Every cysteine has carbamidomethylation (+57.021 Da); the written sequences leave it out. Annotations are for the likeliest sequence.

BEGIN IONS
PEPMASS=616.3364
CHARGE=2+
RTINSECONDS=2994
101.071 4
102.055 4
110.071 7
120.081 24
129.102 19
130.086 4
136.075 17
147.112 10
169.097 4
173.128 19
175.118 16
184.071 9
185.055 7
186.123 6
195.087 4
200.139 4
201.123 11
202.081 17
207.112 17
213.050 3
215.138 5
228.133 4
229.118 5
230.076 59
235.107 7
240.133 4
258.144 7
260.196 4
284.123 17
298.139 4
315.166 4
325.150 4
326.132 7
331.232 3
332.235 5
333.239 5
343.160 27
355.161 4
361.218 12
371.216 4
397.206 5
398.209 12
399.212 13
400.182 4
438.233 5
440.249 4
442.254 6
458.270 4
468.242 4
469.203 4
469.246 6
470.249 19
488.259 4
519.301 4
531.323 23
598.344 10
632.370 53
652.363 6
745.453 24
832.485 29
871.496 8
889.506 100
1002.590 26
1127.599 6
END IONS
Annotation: 175.118: y1 +R; 361.218: y3 +SV; 531.323: y5 +GI; 632.370: y6 +T; 745.453: y7 +I; 832.485: y8 +S; 889.506: y9 +G; 1002.590: y10 +L; 230.076: b2 +ND; 343.160: b3 +L; 400.182: b4 +G; 871.496: y9-H2O; 213.050: b2-NH3; 325.150: b3-H2O; 326.132: b3-NH3; 469.203: b5-H2O; 202.081: a2; 315.166: a3; 173.128: int(SI-CO); 201.123: int(SI); 215.138: int(IT); 229.118: int(DL); 240.133: int(LGS-H2O); 258.144: int(LGS)
Plausible peptides:
1. NDLGSITGISVR [99%]
Formula: C51H90N16O19; Calculated mass: 1230.6568 Da; Error: +1.2 ppm; Bond coverage: 8 of 11; Measured neutral mass: 1230.658 Da; Residues the ladder does not order: N1-D2, G8-I9, S10-V11

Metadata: The sample derives from Actinia fragacea. The sample: material: nematocysts; extract: SDT buffer protein extract, trypsin digest. Proteins were subjected to digestion with trypsin. Spectra from Q Exactive HF.